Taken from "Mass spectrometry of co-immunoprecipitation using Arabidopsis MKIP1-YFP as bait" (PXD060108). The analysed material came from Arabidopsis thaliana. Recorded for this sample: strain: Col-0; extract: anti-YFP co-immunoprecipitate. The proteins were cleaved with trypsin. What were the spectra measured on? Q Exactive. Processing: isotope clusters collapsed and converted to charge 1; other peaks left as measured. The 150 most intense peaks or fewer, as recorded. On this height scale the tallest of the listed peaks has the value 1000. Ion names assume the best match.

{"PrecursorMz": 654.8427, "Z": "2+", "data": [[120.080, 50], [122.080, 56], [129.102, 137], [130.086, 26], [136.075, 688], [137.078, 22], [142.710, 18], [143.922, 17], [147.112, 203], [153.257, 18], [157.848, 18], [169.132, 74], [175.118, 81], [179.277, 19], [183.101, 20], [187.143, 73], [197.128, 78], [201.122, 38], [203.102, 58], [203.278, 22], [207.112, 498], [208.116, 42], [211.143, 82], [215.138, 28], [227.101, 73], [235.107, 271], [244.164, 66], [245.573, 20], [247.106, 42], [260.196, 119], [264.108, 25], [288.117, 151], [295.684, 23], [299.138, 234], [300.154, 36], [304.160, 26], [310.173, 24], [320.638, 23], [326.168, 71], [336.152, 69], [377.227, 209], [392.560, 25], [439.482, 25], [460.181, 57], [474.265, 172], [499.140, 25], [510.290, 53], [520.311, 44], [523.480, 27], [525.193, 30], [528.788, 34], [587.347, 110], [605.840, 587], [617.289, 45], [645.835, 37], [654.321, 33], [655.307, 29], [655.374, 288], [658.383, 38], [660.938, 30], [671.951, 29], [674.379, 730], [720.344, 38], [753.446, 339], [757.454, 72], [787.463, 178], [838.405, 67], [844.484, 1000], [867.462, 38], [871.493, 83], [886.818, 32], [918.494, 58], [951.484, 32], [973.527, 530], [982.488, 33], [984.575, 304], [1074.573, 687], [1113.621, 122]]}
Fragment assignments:
175.118	y1 +R
304.160	y2 +E
474.265	y4 +AV
587.347	y5 +I
674.379	y6 +S
787.463	y7 +L
844.484	y8 +G
973.527	y9 +E
1074.573	y10 +T
235.107	b2 +AY
336.152	b3 +T
528.788	y10-H2O^2
617.289	b6-H2O
207.112	a2
645.835	p-H2O^2
201.122	int(LS)
288.117	int(TEG)
300.154	int(EGL)
136.075	imm(Y)
137.078	imm(Y) iso1
208.116	a2 iso1
Rank 1: AYTEGLSIAVER
Match probability: 99%
Mods: none
Elemental formula: C57H93N15O20
Theoretical neutral mass: 1307.6721 Da
Mass error: -1.0 ppm
Matched intensity: 55%
Backbone bonds with an ion: 9 of 11
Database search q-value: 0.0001
Neutral mass: 1307.671 Da